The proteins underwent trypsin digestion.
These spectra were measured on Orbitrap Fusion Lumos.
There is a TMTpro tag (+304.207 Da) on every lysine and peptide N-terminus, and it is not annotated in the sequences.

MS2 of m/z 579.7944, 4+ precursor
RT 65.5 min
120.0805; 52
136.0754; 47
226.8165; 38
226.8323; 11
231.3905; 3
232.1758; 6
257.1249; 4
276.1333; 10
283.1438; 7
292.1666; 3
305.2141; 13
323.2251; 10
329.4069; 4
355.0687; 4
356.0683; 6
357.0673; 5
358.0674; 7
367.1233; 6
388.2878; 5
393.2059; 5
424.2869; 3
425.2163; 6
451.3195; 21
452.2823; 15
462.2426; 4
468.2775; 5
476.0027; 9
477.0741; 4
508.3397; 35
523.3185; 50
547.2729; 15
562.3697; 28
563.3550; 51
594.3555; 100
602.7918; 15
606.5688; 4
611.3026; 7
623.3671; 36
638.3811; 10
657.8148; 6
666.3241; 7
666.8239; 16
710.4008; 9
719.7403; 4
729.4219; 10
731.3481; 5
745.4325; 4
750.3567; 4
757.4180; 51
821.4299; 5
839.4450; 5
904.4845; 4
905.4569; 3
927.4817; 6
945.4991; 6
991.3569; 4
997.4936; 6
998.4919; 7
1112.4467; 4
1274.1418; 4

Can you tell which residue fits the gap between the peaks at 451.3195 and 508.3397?
The spacing comes out at 57.0202. That corresponds to glycine (G), residue mass 57.0215.

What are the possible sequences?
FAAYFQQGNM(ox)ESNGK
Chance of being right: 0.99
Alternative assignments: none

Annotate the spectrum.
imm. F 120.0805, imm. Y 136.0754, internal QQ 257.1249, internal FQ 276.1333, tag ion 305.2141, a1 424.2869, y1 451.3195, b1 452.2823, y2 508.3397, b2 523.3185, b3 594.3555, a4 729.4219, b4 757.4180, y5-NH3 821.4299, b5 904.4845

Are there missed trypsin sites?
Missed cleavages: none.